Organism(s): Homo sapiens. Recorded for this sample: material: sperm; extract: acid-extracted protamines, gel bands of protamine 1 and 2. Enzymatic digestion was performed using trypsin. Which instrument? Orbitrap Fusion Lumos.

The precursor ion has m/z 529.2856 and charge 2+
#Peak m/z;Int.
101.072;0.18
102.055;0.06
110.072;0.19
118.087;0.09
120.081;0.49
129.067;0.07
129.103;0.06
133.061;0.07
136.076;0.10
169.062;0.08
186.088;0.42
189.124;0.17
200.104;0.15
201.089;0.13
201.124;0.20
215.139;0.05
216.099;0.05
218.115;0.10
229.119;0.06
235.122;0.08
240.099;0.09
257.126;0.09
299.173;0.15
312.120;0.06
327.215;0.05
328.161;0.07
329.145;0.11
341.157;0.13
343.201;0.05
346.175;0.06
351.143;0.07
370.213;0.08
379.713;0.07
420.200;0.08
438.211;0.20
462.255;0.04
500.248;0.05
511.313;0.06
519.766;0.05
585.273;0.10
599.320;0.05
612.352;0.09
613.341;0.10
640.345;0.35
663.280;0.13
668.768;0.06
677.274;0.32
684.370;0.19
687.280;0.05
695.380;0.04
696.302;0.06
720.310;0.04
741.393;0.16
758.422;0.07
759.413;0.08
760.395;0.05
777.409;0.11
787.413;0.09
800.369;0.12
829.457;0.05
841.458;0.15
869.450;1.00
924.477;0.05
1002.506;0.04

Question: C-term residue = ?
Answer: Residue: alanine (A).

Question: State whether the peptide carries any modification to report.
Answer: No.

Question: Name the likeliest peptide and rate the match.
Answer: DLDRIAGQVA - 0.99

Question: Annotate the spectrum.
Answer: y2 189.124; y8 829.457; b2 229.119; b4 500.248; b6 684.370; b7 741.393; b8 869.450; y3-H2O 299.173; a2 201.124; a8 841.458; internal AGQ 257.126; internal IAGQ 370.213; Imm-Q 101.072

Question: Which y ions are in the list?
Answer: y2 and y8.